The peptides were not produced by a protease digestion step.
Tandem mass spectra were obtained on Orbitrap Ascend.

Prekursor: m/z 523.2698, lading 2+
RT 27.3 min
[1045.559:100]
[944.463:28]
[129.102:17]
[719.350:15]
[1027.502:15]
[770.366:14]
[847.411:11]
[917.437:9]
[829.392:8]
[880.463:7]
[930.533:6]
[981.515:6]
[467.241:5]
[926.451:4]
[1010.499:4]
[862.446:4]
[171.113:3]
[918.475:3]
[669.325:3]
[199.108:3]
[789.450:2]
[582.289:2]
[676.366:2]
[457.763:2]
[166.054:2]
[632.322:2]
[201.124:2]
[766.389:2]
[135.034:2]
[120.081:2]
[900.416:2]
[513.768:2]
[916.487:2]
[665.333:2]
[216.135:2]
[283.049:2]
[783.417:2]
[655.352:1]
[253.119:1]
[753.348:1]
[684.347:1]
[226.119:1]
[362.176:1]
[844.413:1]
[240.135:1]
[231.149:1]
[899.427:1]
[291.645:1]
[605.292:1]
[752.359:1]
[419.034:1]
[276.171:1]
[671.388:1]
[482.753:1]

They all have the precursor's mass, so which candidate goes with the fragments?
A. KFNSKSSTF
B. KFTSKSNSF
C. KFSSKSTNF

It is B, KFTSKSNSF. Count of matched b and y ions: 4 for A, 8 for B and 4 for C.

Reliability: confident
Matched peaks:
253.119,y2 +SF
582.289,y5 +KSN
291.645,y5²⁺
669.325,y6 +S
770.366,y7 +T
917.437,y8 +F
276.171,b2 +KF
880.463,b8
752.359,y7-H2O
753.348,y7-NH3
899.427,y8-H2O
900.416,y8-NH3
862.446,b8-H2O
120.081,imm. F
Probable co-eluting peptide: TPQSNRPVM[Oxidation]/2 at m/z 523.26, with y1 166.054, b2 199.108, y3 362.176, y5 632.322, b6 684.347, y6 719.350, y7 847.411, y8 944.463